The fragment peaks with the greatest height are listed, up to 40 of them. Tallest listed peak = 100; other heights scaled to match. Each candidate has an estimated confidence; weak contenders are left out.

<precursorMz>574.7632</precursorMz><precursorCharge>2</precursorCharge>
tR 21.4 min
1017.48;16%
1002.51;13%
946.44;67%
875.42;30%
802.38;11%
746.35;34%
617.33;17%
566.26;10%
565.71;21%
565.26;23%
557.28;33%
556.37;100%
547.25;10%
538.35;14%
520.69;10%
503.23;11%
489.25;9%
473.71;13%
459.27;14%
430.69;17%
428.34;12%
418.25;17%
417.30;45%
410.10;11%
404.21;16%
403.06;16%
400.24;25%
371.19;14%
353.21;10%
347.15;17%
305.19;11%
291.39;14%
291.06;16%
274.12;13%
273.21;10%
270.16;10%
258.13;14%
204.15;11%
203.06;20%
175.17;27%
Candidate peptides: {"MAAEEQAAAEK": "confident, 99%"}
Modified residues: none; Molecular formula: C46H77N13O19S; Precursor mass error: -5.3 ppm; Share of listed intensity explained: 47%; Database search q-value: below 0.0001; Protein match: Plastid lipid-associated protein/fibrillin conserved domain-containing protein (AB1Y20_021516, A0AB34JIG7); Order not shown by the fragments: A9-E10
Peaks accounted for: 175.17 -> a2, 203.06 -> b2, 258.13 -> y2-H2O, 274.12 -> b3, 347.15 -> y3, 400.24 -> y4-H2O, 403.06 -> b4, 418.25 -> y4, 473.71 -> y9(2+), 489.25 -> y5, 565.71 -> precursor-H2O(2+), 617.33 -> y6, 746.35 -> y7, 802.38 -> b8, 875.42 -> y8, 946.44 -> y9, 1002.51 -> b10, 1017.48 -> y10

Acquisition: Origin (species): Prymnesium parvum. Experimental condition: strain: 12B1; material: lyophilized cell pellet; extract: tryptic peptides (urea/SDS lysate). Proteins were subjected to digestion with trypsin. Setup: Orbitrap Fusion, CID. Fragment m/z values are accurate only to about 0.5.